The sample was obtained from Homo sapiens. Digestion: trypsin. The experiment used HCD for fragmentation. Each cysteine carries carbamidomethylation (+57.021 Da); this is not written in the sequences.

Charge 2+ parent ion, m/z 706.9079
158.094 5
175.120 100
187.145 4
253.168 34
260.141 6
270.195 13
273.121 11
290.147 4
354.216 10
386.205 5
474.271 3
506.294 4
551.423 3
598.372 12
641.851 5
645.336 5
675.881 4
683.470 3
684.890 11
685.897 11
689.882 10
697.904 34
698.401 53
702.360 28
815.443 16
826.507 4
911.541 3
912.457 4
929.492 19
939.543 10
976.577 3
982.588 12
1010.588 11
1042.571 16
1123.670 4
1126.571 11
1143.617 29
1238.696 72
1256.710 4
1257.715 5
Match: LRTLNLGGNALDR
Est. probability: 99%
Elemental formula: C59H105N21O19
Calculated mass: 1411.7896 Da
Precursor error: +8.3 ppm
Intensity explained: 86%
Backbone bonds with an ion: 10 of 12
Source protein: Nyctalopin (NYX, Q9GZU5)
Protein's organism: Homo sapiens
Order not shown by the fragments: L1-R2, G8-N9
Annotation:
175.120  y1
1238.696  b12
698.401  p-NH3^2
697.904  p-H2O^2
253.168  b2-NH3
1143.617  y11
702.360  y7
929.492  y9
815.443  y8
1042.571  y10
270.195  b2
982.588  a10
598.372  b5
1010.588  b10
273.121  y2-NH3
354.216  b3-NH3
939.543  b9
641.851  y12-NH3^2
645.336  y6
386.205  y3-NH3
158.094  y1-NH3
912.457  y9-NH3
290.147  y2
1123.670  b11
474.271  y4